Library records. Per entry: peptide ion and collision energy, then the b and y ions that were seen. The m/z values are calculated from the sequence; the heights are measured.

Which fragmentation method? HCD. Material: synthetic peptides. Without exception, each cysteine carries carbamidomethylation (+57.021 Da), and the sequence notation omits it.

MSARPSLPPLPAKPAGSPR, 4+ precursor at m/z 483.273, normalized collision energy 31
1) 219.080  3.0 = b2
2) 272.172  1.0 = y2
3) 292.661  30.0 = y6++
4) 294.171  4.0 = y9+++
5) 315.655  3.0 = b6++
6) 356.709  11.0 = y7++
7) 359.204  1.0 = y3
8) 364.217  3.0 = y11+++
9) 372.197  6.0 = b7++
10) 392.227  2.0 = y8++
11) 396.568  42.0 = y12+++
12) 416.225  9.0 = y4
13) 420.723  19.0 = b8++
14) 440.754  88.0 = y9++
15) 446.218  4.0 = b4
16) 469.250  7.0 = b9++
17) 487.262  12.0 = y5
18) 497.296  11.0 = y10++
19) 525.792  2.0 = b10++
20) 543.271  2.0 = b5
21) 545.822  27.0 = y11++
22) 571.337  4.0 = y17+++
23) 584.315  100.0 = y6
24) 594.348  41.0 = y12++
25) 600.348  19.0 = y18+++
26) 630.303  18.0 = b6
27) 712.410  7.0 = y7
28) 743.387  80.0 = b7
29) 783.447  7.0 = y8
30) 880.500  36.0 = y9
31) 993.584  2.0 = y10
32) 1050.576  2.0 = b10
33) 1090.637  2.0 = y11

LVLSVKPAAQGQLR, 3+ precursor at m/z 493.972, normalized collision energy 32
1) 175.119  4.0 = y1
2) 213.160  32.0 = b2
3) 288.203  1.0 = y2
4) 420.738  14.0 = y8++
5) 473.283  9.0 = y4
6) 484.785  22.0 = y9++
7) 534.320  2.0 = y10++
8) 577.836  10.0 = y11++
9) 601.342  5.0 = y5
10) 634.378  28.0 = y12++
11) 672.379  5.0 = y6
12) 683.912  4.0 = y13++
13) 743.416  6.0 = y7
14) 840.469  100.0 = y8
15) 968.564  6.0 = y9
16) 1067.632  1.0 = y10

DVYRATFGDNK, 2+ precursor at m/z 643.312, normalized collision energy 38
1) 147.113  28.0 = y1
2) 215.103  10.0 = b2
3) 261.156  39.0 = y2
4) 376.183  4.0 = y3
5) 378.166  4.0 = b3
6) 433.204  6.0 = y4
7) 534.267  22.0 = b4
8) 580.273  4.0 = y5
9) 605.304  6.0 = b5
10) 706.352  16.0 = b6
11) 752.357  3.0 = y7
12) 853.420  8.0 = b7
13) 910.442  32.0 = b8
14) 1025.469  100.0 = b9
15) 1071.522  6.0 = y9
16) 1139.512  12.0 = b10

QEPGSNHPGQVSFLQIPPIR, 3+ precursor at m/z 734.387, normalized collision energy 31
1) 175.119  15.0 = y1
2) 241.658  10.0 = y4++
3) 258.108  25.0 = b2
4) 385.256  37.0 = y3
5) 482.309  100.0 = y4
6) 595.393  25.0 = y5
7) 723.451  32.0 = y6
8) 726.422  4.0 = y13++
9) 836.535  16.0 = y7
10) 972.526  94.0 = y18++
11) 983.604  10.0 = y8
12) 1070.636  18.0 = y9
13) 1169.704  6.0 = y10
14) 1354.784  2.0 = y12
15) 1451.837  18.0 = y13

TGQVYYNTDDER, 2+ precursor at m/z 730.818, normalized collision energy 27
1) 159.076  7.0 = b2
2) 175.119  3.0 = y1
3) 287.135  70.0 = b3
4) 304.162  16.0 = y2
5) 386.203  26.0 = b4
6) 419.188  4.0 = y3
7) 534.215  5.0 = y4
8) 538.220  2.0 = y8++
9) 549.267  10.0 = b5
10) 635.263  10.0 = y5
11) 651.784  4.0 = y10++
12) 712.330  4.0 = b6
13) 749.306  30.0 = y6
14) 912.369  64.0 = y7
15) 1075.433  100.0 = y8
16) 1157.475  2.0 = b10
17) 1174.501  37.0 = y9
18) 1302.560  1.0 = y10

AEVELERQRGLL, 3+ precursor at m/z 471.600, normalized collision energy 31
1) 132.102  1.0 = y1
2) 201.087  13.0 = b2
3) 371.738  3.0 = y6++
4) 436.259  2.0 = y7++
5) 492.801  11.0 = y8++
6) 557.322  26.0 = y9++
7) 606.857  100.0 = y10++
8) 671.378  29.0 = y11++

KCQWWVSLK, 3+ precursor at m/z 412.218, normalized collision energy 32
1) 147.113  93.7 = y1
2) 223.652  2.1 = y4++
3) 260.197  47.4 = y2
4) 289.133  22.1 = b2
5) 347.229  100.0 = y3
6) 417.191  15.8 = b3
7) 446.297  94.7 = y4
8) 603.271  17.9 = b4
9) 632.377  22.1 = y5
10) 789.350  6.3 = b5